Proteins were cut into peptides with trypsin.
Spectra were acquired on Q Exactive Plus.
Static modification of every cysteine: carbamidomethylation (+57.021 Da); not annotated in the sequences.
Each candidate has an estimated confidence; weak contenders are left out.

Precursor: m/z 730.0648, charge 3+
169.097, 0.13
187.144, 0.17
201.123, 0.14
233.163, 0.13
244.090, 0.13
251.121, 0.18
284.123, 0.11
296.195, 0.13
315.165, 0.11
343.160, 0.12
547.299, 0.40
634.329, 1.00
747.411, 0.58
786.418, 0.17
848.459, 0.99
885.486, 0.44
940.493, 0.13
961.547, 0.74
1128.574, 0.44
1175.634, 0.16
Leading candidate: TSCLKPVVQDVLTISPFQR
Posterior probability: 99%
Calculated mass: 2187.1722 Da | Error: +0.2 ppm | Share of listed intensity explained: 83% | Cleavages seen: 9 of 18 | Observed mass: 2187.173 Da | Residues the ladder does not order: T1-V7, P16-R19
Fragment assignments:
547.299	y4
634.329	y5
747.411	y6
848.459	y7
961.547	y8
1175.634	y10
786.418	b7
885.486	b8
1128.574	b10
201.123	IS internal
296.195	PVV internal
343.160	VQD internal